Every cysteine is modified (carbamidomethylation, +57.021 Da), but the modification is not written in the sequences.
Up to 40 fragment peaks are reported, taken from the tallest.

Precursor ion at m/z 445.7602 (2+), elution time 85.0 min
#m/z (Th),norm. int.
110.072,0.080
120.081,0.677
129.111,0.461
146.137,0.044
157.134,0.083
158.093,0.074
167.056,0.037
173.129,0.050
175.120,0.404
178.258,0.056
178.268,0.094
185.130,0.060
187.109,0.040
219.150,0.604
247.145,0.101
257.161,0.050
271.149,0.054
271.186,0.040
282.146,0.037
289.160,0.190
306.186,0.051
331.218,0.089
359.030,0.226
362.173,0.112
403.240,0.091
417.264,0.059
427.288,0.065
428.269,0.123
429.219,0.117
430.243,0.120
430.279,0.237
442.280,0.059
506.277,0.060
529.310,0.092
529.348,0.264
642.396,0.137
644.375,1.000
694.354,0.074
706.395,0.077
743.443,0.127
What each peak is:
- 175.120: y1
- 430.279: y4
- 529.348: y5
- 644.375: y6
- 743.443: y7
- 247.145: b2
- 362.173: b3
- 158.093: y1-NH3
- 257.161: y2-NH3
- 219.150: a2
- 120.081: immonium F
Top hit: FVDVGVVR
Chance of being right: 99%
PTMs: none; Calculated mass: 889.5022 Da; Error: +4.1 ppm; Bonds covered: 5 of 7

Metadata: Species: Rhizobium etli CFN 42. The sample: strain: CFN42; material: bacteroids from root nodules; setting: symbiosis with Phaseolus vulgaris; time: 18 days post-inoculation. The enzyme used for digestion was trypsin. Data were collected with HCD fragmentation on LTQ.